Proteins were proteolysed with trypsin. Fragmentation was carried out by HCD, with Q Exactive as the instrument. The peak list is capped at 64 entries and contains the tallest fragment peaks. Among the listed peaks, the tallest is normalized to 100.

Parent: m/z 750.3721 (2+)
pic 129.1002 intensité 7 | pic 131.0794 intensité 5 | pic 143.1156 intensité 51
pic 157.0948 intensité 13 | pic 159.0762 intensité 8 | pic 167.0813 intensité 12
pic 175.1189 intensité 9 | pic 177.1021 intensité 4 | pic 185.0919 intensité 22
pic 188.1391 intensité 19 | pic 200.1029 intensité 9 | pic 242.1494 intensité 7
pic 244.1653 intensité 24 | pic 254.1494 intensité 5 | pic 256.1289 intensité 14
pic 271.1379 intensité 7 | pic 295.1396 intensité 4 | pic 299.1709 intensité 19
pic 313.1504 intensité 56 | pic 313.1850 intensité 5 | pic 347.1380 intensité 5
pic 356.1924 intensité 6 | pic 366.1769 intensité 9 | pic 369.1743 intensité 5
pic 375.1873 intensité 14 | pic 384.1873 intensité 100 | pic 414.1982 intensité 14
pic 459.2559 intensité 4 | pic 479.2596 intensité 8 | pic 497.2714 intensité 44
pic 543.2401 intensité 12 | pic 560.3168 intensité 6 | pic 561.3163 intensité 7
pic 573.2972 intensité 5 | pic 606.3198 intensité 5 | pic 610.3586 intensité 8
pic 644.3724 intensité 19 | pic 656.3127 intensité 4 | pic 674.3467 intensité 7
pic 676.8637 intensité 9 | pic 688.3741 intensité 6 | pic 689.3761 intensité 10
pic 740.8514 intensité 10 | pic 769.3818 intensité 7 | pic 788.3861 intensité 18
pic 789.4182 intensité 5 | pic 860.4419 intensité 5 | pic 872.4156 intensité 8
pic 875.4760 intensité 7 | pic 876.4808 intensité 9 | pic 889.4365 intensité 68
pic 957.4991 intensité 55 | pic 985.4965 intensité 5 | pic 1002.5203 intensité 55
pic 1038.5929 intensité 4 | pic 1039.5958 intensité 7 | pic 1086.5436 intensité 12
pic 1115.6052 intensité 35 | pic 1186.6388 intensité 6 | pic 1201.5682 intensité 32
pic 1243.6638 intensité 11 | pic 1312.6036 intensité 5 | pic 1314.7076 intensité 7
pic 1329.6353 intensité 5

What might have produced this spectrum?
[Carbamidomethyl]-LQDEPSEPLSATR
Estimated confidence: 0.90

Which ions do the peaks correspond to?
175.12 = y1 | 644.37 = y6 | 860.44 = y8 | 957.50 = y9 | 1086.54 = y10 | 1201.57 = y11 | 1329.64 = y12 | 299.17 = b2 | 414.20 = b3 | 543.24 = b4 | 1312.60 = y12-NH3 | 656.31 = y12-H2O^2+ | 143.12 = a1

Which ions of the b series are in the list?
b2, b3 and b4.